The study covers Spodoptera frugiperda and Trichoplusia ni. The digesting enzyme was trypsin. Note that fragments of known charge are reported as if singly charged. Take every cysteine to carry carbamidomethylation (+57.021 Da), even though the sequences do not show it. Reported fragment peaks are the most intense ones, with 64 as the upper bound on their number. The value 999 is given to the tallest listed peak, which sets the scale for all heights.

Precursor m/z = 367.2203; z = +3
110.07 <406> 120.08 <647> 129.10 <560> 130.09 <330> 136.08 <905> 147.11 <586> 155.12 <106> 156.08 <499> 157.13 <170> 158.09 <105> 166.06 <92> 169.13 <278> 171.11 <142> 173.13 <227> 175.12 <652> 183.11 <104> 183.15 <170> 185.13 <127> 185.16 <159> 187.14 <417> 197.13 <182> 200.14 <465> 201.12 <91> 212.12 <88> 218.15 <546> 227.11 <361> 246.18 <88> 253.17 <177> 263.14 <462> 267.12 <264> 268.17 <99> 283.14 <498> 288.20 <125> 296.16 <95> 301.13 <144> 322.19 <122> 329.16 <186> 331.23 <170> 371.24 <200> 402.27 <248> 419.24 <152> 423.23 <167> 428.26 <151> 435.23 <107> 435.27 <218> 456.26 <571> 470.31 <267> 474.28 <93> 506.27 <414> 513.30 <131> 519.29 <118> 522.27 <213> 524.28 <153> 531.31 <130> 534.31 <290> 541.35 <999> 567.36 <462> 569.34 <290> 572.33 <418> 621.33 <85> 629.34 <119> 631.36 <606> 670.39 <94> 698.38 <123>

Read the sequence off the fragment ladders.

The 3+ precursor at m/z 367.2203 corresponds to a neutral mass of 1098.639 Da.

y ladder, read from the C-terminal end, beginning with water plus a proton (19.018):
y1 147.11: +128.09 = K
y2 218.15: +71.04 = A
y3 331.23: +113.08 = L/I
y4 402.27: +71.04 = A
y5 531.31: +129.04 = E
From: last y ion; to: whole peptide (MH+); difference: 568.34 = a gap (residues unknown)

b ladder, read from the N-terminal end, beginning with a proton (1.007):
b ion 456.26: +455.25 = a gap (residues unknown)
b ion 569.34: +113.08 = L/I
b ion 698.38: +129.04 = E

Sequence with mass gaps: [gap 455.25]LEALAK. Mass does not tell L from I, so L stands for either.

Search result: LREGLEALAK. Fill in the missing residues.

Gap 455.25 -> LREG (455.249)
Total: 1098.640 Da calculated, 1098.639 Da from the precursor.

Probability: 0.99
Ion assignments:
* 129.10 = y1-H2O+
* 130.09 = y1-NH3+
* 147.11 = y1+
* 200.14 = y2-H2O+
* 201.12 = y2-NH3+
* 218.15 = y2+
* 253.17 = b2-NH3+
* 331.23 = y3+
* 371.24 = a3+
* 402.27 = y4+
* 428.26 = a4+
* 456.26 = b4+
* 513.30 = y5-H2O+
* 531.31 = y5+
* 541.35 = a5+
* 569.34 = b5+
* 670.39 = a6+
* 698.38 = b6+